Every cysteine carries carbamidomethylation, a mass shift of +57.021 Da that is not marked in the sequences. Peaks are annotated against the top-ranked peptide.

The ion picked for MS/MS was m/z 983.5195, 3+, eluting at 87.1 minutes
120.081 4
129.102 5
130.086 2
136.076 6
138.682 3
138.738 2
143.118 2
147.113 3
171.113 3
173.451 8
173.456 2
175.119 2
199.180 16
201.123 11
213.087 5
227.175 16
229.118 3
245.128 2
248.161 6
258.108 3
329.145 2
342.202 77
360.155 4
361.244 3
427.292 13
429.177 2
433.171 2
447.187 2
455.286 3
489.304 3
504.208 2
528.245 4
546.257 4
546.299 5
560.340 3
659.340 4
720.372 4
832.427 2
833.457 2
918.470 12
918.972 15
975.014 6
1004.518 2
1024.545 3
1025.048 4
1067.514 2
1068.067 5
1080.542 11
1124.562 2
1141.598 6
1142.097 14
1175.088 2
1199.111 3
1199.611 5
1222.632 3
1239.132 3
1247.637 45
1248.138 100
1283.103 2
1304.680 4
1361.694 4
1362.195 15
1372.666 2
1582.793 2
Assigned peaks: y1 +K (147.113), y2 +T (248.161), y3 +I (361.244), y5 +GA (489.304), y6 +A (560.340), y7 +C (720.372), y8 +L (833.457), y17++ (918.470), y18++ +I (975.014), y19++ +V (1024.545), y20++ +S (1068.067), y21++ +F (1141.598), y22++ +D (1199.111), y23++ +P (1247.637), y25++ +DI (1361.694), b2 +LL (227.175), b3 +D (342.202), b4 +I (455.286), y1-H2O (129.102), y1-NH3 (130.086), y10-NH3 (1080.542), y23-NH3++ (1239.132), a2 (199.180), a4 (427.292), int. LD-CO (201.123), int. PD (213.087), int. LD (229.118), int. EAG (258.108), int. PDF (360.155), int. PDFS (447.187), int. PDFSV (546.257), int. PDFSVI (659.340), Imm-F (120.081), Imm-Y (136.076), y17++ 13C (918.972), y19++ 13C (1025.048), y21++ 13C (1142.097), y22++ 13C (1199.611), y23++ 13C (1248.138)
ID: LLDIPDFSVIPDRIEAGTYLCAGAITK
Confidence: very high
Runners-up: nothing close
Calculated monoisotopic mass: 2947.5365 Da
Backbone bonds with an ion: 16 of 26

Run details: Organisms in this study: Sulfurospirillum multivorans and Sulfurospirillum cavolei NBRC 109482. The sample: material: cells; extract: crude extract, short SDS gel cleanup. The protease used was trypsin. The mass spectrometer used was Orbitrap Fusion, with HCD as the fragmentation method.